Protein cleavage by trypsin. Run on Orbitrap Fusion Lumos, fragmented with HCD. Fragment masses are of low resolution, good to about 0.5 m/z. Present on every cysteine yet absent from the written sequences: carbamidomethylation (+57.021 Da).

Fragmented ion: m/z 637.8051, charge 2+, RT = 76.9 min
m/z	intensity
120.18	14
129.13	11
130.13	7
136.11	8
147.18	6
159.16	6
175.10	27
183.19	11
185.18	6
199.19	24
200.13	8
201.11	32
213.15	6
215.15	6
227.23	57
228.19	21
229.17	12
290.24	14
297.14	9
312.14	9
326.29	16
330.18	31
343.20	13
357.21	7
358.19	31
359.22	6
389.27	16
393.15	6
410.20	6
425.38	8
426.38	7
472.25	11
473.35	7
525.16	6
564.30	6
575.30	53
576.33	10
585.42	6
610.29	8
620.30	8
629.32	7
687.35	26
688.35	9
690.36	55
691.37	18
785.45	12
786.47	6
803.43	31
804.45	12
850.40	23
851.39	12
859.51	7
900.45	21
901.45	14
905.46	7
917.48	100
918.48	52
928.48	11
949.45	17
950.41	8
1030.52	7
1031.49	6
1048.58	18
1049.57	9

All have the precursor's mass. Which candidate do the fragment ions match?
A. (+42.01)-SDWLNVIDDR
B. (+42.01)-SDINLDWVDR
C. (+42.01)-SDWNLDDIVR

B fits best. Match counts for b and y ions: 4 for A, 12 for B and 3 for C.

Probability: 99%
Identified fragments:
  159.16 W immonium
  175.10 y1
  227.23 b2-H2O
  290.24 y2
  330.18 a3
  358.19 b3
  359.22 b3 13C
  389.27 y3
  472.25 b4
  564.30 y9-H2O++
  575.30 y4
  576.33 y4 13C
  585.42 b5
  690.36 y5
  691.37 y5 13C
  785.45 y6-H2O
  803.43 y6
  804.45 y6 13C
  900.45 y7-NH3
  901.45 y7-NH3 13C
  917.48 y7
  918.48 y7 13C
  1030.52 y8